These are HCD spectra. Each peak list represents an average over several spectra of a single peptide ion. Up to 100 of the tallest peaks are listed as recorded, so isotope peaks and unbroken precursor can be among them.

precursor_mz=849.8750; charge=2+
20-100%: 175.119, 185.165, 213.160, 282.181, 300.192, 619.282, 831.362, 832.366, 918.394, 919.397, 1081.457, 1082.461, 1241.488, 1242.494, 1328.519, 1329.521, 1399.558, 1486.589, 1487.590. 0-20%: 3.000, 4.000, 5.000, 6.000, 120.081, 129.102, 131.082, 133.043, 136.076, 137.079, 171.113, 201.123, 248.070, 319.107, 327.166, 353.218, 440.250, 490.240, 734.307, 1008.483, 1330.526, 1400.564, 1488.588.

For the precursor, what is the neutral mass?
1697.735 Da, obtained as 2 × (m/z − 1.00728).

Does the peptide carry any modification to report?
Yes, it carries carbamidomethylation on C6.

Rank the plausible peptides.
VLSASC[Carbamidomethyl]YSPDEWER [99%]

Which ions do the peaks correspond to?
C(cam) immonium at 133.043, Y immonium at 136.076, Y immonium isotope at 137.079, y(1)+ at 175.119, a(2)+ at 185.165, LS internal at 201.123, b(2)+ at 213.160, SC[Carbamidomethyl] internal at 248.070, b(3)-H2O+ at 282.181, b(3)+ at 300.192, ASC[Carbamidomethyl] internal at 319.107, b(4)-H2O+ at 353.218, b(5)-H2O+ at 440.250, y(3)+ at 490.240, y(4)+ at 619.282, y(5)+ at 734.307, y(6)+ at 831.362, y(6)+ isotope at 832.366, y(7)+ at 918.394, y(7)+ isotope at 919.397, y(8)+ at 1081.457, y(8)+ isotope at 1082.461, y(9)+ at 1241.488, y(9)+ isotope at 1242.494, y(10)+ at 1328.519, y(10)+ isotope at 1329.521, y(10)+ 2nd isotope at 1330.526, y(11)+ at 1399.558, y(11)+ isotope at 1400.564, y(12)+ at 1486.589, y(12)+ isotope at 1487.590, y(12)+ 2nd isotope at 1488.588

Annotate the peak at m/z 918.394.
That peak, m/z 918.394, is y(7)+: the last 7 residues (SPDEWER), charge 1+.

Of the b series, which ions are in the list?
b2 and b3.